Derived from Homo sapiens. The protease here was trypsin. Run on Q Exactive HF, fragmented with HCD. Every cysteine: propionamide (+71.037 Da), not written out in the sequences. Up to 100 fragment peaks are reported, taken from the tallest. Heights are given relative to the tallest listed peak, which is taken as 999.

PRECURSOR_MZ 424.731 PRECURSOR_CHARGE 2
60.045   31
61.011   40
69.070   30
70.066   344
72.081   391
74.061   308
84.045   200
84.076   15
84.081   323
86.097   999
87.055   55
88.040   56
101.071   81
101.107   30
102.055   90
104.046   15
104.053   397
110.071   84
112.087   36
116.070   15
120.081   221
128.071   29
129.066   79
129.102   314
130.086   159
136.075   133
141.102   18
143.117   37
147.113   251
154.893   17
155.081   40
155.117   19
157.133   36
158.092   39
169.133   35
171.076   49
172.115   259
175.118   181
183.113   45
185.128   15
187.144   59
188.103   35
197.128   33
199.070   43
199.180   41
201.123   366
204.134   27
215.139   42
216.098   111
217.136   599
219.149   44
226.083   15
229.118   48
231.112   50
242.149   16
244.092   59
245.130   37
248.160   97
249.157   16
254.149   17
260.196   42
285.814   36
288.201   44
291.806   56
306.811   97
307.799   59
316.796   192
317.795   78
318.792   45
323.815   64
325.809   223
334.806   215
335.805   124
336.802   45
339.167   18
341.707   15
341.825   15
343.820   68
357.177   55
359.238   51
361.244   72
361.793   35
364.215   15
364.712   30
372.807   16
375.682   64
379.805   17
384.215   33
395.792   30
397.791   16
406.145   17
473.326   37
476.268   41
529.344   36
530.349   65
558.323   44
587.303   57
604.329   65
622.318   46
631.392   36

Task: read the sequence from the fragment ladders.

Charge 2+ and m/z 424.731 put the neutral mass of the precursor at 847.447 Da.

y series | from C-terminus | start H2O + H+ (19.018):
y1 147.113: +128.095 = K
y2 248.160: +101.047 = T
y3 361.244: +113.084 = L/I
y4 476.268: +115.024 = D
y5 604.329: +128.061 = Q
Interval from the last y ion to the full peptide (MH+): 244.13 = maybe F + P, or L/I + M; order not shown

What the steps support is [244.13]QDLTK; they leave the rest open. Read L as L or I.

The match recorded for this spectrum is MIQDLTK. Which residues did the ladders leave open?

244.13: MI, 244.125 by calculation
Total: 847.447 Da calculated, 847.447 Da from the precursor.

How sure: 0.95
Matched peaks: imm T 74.061; imm Q-NH3 84.045; imm K-NH3 84.081; imm L/I 86.097; imm D 88.040; imm Q 101.071; imm K 101.107; imm M 104.053; y1-H2O 129.102; y1-NH3 130.086; y1 147.113; a2 217.136; b2 245.130; y2 248.160; internal-IQD 357.177; y3 361.244; y4 476.268; y5-NH3 587.303; y5 604.329